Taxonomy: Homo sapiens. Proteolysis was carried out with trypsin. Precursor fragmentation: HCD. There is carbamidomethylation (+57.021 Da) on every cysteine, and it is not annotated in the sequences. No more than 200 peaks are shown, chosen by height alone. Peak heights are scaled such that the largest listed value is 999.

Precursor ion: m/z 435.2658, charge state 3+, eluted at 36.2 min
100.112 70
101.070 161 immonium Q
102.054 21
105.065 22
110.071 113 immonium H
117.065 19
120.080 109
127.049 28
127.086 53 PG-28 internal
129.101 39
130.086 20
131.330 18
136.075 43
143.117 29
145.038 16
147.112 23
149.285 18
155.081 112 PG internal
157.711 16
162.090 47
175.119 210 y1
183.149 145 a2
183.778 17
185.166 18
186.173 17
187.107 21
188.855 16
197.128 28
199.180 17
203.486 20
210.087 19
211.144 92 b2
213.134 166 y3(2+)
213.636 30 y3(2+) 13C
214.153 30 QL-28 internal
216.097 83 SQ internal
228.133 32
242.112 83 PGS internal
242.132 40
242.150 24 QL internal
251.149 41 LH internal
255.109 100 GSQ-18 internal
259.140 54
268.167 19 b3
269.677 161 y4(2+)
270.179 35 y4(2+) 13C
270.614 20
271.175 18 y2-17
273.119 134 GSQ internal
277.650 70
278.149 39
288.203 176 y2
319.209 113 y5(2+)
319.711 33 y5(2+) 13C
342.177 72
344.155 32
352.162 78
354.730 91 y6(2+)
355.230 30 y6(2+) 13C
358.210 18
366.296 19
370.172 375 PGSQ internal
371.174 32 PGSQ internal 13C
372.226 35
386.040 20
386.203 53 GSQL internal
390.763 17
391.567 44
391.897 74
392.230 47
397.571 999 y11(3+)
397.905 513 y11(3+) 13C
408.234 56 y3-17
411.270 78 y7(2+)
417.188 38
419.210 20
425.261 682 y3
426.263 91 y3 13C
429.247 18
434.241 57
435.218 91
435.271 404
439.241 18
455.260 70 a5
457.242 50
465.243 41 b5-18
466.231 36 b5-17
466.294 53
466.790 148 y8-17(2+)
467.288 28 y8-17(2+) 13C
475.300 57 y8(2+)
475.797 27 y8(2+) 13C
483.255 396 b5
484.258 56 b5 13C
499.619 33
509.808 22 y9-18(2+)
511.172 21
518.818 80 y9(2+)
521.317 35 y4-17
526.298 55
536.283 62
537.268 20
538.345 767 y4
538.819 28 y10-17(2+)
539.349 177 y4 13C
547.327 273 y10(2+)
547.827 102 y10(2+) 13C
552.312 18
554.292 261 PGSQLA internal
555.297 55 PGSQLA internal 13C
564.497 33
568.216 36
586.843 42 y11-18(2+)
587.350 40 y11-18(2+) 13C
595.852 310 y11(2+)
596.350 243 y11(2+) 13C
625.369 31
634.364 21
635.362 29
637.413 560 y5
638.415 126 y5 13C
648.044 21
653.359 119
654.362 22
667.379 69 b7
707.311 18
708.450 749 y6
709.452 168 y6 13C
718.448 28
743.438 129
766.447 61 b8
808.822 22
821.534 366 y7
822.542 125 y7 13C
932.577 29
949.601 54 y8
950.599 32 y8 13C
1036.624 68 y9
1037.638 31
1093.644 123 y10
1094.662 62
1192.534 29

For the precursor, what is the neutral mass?
The m/z less the proton mass (1.00728), all multiplied by 3, is 1302.776 Da.

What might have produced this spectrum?
- LPGSQLAVLHIR, probability 99%